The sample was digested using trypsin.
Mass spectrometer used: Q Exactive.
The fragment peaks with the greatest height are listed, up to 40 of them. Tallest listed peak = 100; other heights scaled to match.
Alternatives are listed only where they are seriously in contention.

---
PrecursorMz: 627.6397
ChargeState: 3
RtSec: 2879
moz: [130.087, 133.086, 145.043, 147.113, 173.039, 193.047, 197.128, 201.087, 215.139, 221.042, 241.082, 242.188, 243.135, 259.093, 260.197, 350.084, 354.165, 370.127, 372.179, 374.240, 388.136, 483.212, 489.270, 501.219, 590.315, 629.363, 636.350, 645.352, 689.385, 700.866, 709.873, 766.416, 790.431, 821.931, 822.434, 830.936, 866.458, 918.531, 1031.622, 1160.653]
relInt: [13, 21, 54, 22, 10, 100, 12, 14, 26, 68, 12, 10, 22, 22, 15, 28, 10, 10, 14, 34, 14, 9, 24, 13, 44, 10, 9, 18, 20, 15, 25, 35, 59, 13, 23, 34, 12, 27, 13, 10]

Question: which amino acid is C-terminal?
Lysine, K.

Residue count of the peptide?
Length: 16 residues.

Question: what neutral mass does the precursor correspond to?
1879.897 Da, the result of (m/z minus 1.00728) times 3.

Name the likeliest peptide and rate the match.
C(mmts)AELEEELKTVTN(deam)NLK
Assignment confidence: 0.85
Also possible: C(mmts)AELEEELKTVTNN(deam)LK (prob. 0.15)
The doubt is over which residue is modified.

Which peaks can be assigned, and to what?
130.087 y1-NH3; 147.113 y1; 193.047 a2; 201.087 int. AE; 215.139 int. EL-CO; 221.042 b2; 241.082 int. EE-H2O; 242.188 y2-H2O; 243.135 int. EL; 259.093 int. EE; 260.197 y2; 350.084 b3; 354.165 int. ELE-H2O; 370.127 int. EEE-H2O; 372.179 int. ELE; 374.240 y3; 388.136 int. EEE; 489.270 y4; 501.219 int. ELEE; 590.315 y5; 636.350 y11-H2O(2+); 645.352 y11(2+); 689.385 y6; 700.866 y12-H2O(2+); 709.873 y12(2+); 766.416 y13(2+); 790.431 y7; 821.931 y14-H2O(2+); 822.434 y14-H2O(2+) 13C; 830.936 y14(2+); 866.458 y15(2+); 918.531 y8; 1160.653 y10